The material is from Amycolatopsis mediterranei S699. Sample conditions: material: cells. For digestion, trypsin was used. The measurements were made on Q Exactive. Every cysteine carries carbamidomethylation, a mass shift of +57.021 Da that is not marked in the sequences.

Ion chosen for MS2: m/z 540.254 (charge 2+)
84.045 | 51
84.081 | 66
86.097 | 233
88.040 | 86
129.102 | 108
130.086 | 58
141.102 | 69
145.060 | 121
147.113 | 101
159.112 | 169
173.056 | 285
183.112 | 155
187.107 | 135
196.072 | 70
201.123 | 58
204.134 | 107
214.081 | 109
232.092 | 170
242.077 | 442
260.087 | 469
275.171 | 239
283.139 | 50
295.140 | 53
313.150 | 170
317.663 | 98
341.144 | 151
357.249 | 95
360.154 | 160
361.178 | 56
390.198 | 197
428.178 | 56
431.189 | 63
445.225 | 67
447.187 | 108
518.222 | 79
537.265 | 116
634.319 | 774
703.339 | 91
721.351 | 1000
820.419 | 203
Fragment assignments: {"imm K-NH3": 84.081, "a1": 88.040, "y1-H2O": 129.102, "y1-NH3": 130.086, "a2": 145.060, "y1": 147.113, "b2": 173.056, "y2-NH3": 187.107, "y2": 204.134, "a3": 232.092, "b3-H2O": 242.077, "b3": 260.087, "y3": 275.171, "y6++": 317.663, "b4-H2O": 341.144, "internal-PFD": 360.154, "y7++": 361.178, "y4": 390.198, "b5-H2O": 428.178, "internal-PFDA": 431.189, "y9-H2O++": 445.225, "internal-SPFD": 447.187, "y5": 537.265, "y6": 634.319, "y7-H2O": 703.339, "y7": 721.351, "y8": 820.419}
Best candidate: DGSVSPFDAGK, 99%
PTMs: none | Calculated monoisotopic mass: 1078.4931 Da | Explained intensity: 80% | Backbone bonds with an ion: 9 of 10 | Precursor neutral mass: 1078.493 Da | Residues the ladder does not order: D1-G2